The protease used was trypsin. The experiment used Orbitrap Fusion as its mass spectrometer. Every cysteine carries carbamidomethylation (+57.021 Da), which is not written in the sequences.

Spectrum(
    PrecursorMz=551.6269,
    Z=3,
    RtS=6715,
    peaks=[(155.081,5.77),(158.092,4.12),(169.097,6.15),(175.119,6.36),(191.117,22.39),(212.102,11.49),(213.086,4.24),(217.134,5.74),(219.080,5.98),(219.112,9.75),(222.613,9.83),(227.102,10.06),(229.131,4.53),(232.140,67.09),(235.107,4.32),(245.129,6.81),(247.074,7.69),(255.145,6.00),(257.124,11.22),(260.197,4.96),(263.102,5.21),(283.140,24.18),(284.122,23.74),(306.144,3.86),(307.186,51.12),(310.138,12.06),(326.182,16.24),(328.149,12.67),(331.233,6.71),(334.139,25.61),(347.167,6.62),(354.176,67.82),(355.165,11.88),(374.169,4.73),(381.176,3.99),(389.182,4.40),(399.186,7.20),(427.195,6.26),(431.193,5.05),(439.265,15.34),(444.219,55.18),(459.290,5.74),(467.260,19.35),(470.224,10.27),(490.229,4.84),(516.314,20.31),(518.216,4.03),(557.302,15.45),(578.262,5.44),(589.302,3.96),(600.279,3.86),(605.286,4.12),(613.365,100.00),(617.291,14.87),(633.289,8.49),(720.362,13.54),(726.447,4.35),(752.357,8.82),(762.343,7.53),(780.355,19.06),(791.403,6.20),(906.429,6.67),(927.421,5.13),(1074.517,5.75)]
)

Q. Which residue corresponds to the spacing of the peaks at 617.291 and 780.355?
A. The peaks are 163.064 apart, matching tyrosine (Y) with residue mass 163.063.

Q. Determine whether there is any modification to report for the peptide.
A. None to report.

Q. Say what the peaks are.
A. {"260.197": "y2+ +IK", "331.233": "y3+ +A", "459.290": "y5+ +GA", "516.314": "y6+ +G", "613.365": "y7+ +P", "307.186": "y7++", "726.447": "y8+ +L", "245.129": "b2+ +FP", "374.169": "b3+ +E", "617.291": "b6+ +TAA", "780.355": "b7+ +Y", "927.421": "b8+ +F", "762.343": "b7-H2O+", "217.134": "a2+", "752.357": "a7+", "212.102": "internal PGG", "257.124": "internal GGAA", "283.140": "internal PGGA", "306.144": "internal AAY", "310.138": "internal PET-H2O", "328.149": "internal PET", "354.176": "internal PGGAA", "399.186": "internal PETA", "467.260": "internal PGGAAI", "470.224": "internal PETAA", "633.289": "internal PETAAY"}

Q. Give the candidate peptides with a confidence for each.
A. FPETAAYFLPGGAAIK
Confidence: firm
Probably co-isolated: AFDMLPADAYLPDGR, charge 3, m/z 551.26; its peaks: y1+ 175.119, b2+ 219.112, y2+ 232.140, b3+ 334.139, y3+ 347.167, y4+ 444.219, y5+ 557.302, b5+ 578.262, y6+ 720.362, y7+ 791.403, y8+ 906.429, y10+ 1074.517